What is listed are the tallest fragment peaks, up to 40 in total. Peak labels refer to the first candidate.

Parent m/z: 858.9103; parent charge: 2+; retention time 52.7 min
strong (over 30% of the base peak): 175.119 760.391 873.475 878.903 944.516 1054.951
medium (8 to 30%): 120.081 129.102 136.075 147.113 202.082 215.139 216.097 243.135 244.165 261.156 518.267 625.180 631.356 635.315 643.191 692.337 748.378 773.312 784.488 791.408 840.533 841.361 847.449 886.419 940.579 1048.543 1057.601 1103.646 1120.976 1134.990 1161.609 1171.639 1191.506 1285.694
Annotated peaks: [(175.119, "y1"), (202.082, "GSG internal"), (215.139, "IE-CO internal"), (216.097, "NT internal"), (243.135, "IE internal"), (518.267, "y5"), (631.356, "y6"), (643.191, "b7-NH3"), (692.337, "y13-NH3^2"), (760.391, "y7"), (773.312, "b8"), (873.475, "y8"), (944.516, "y9"), (1057.601, "y10"), (1171.639, "y11"), (1285.694, "y12")]
Likeliest peptide: DGSGDNNLAIELNTGAR (confident)
Mass error: -0.8 ppm; Matched intensity: 52%; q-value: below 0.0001; Neutral mass: 1715.806 Da; Order not shown by the fragments: D1-D5, N13-A16

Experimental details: This one is from Maribacter sp. MAR_2009_72. Sample details: strain: MAR_2009_72 (DSM 29384); material: cells; medium: HaHa_100V with 0.3 g/L casamino acids; treatment: galactose; dose: 2 g/L; time: harvest at OD600 0.25. Cleavage enzyme: trypsin. Spectra were acquired by HCD fragmentation; the instrument was Q Exactive HF.